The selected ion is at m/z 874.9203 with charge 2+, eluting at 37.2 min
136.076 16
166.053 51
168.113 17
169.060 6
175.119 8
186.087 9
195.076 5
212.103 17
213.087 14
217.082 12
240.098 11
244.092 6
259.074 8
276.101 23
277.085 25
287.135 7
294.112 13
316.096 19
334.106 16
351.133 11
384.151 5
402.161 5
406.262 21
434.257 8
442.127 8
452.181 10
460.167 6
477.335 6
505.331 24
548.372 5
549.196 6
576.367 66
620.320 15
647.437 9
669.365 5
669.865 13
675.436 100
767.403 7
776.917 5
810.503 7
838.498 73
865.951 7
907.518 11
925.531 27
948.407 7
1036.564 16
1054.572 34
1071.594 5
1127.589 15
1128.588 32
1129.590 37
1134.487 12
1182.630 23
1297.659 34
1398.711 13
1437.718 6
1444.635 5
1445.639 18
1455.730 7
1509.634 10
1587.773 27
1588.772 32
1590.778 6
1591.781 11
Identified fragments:
- y1 +M[Oxidation], 166.053
- y2 +Q, 294.112
- y3 +G, 351.133
- y4 +T, 452.181
- b1 +[TMTpro]-T, 406.262
- b2 +V, 505.331
- b3 +A, 576.367
- b4 +V, 675.436
- b5 +Y, 838.498
- b6 +S, 925.531
- b7 +E, 1054.572
- b8 +Q, 1182.630
- b9 +D, 1297.659
- b10 +T, 1398.711
- b11 +G, 1455.730
- y2-H2O, 276.101
- y2-NH3, 277.085
- y3-CH4SO, 287.135
- y3-NH3, 334.106
- y5-H2O, 549.196
- b6-H2O, 907.518
- b7-H2O, 1036.564
- b11-H2O, 1437.718
- a2, 477.335
- a3, 548.372
- a4, 647.437
- a5, 810.503
- internal-GQ, 186.087
- internal-SE, 217.082
- internal-QD, 244.092
- internal-QDTG, 402.161
- internal-SEQD, 460.167
- imm. Y, 136.076
Peptide candidates:
* [TMTpro]-TVAVYSEQDTGQM[Oxidation]: 0.99
Modifications: a TMTpro tag on the N-terminus and oxidation on M13; Theoretical neutral mass: 1747.8259 Da; Mass error: +0.1 ppm; Matched intensity: 64%; Bonds covered: 12 of 12; Precursor neutral mass: 1747.826 Da; Stretches of unproven order: none

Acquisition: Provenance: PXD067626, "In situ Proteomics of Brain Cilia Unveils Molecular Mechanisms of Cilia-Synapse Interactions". The sample originates from Mus musculus. Recorded for this sample: extract: streptavidin-enriched biotinylated proteins; fraction: fraction 1. Digestion protease: trypsin. Fragmented using HCD.